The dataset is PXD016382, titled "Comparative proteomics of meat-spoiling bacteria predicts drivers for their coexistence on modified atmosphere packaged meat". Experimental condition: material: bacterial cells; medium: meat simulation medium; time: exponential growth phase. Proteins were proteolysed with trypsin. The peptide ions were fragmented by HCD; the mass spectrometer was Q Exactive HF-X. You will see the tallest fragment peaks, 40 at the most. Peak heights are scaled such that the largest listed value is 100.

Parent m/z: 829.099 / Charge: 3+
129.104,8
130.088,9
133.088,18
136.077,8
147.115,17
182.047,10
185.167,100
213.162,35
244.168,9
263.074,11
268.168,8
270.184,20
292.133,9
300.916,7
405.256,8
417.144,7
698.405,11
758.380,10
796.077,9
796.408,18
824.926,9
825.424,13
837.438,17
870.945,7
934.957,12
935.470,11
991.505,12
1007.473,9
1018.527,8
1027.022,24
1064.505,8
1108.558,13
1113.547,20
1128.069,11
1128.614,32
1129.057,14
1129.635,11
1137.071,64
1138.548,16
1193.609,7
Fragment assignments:
147.115	y1+ +K
837.438	y8+
934.957	y18++
991.505	y19++ +I
1027.022	y20++ +A
1108.558	y21++ +Y
1137.071	y22++ +G
758.380	y22+++
1193.609	y23++ +I
796.077	y23+++
213.162	b2+ +VI
270.184	b3+ +G
129.104	y1-H2O+
130.088	y1-NH3+
1128.069	y22-H2O++
185.167	a2+
268.168	int PGL
292.133	int GYA
136.077	Imm-Y
796.408	y23+++ M+1
First choice: VIGYAIENVPGLLGVDGGFMANIK + a calcium ion in place of two protons (+37.947 Da) (site open)
Estimated confidence: 0.40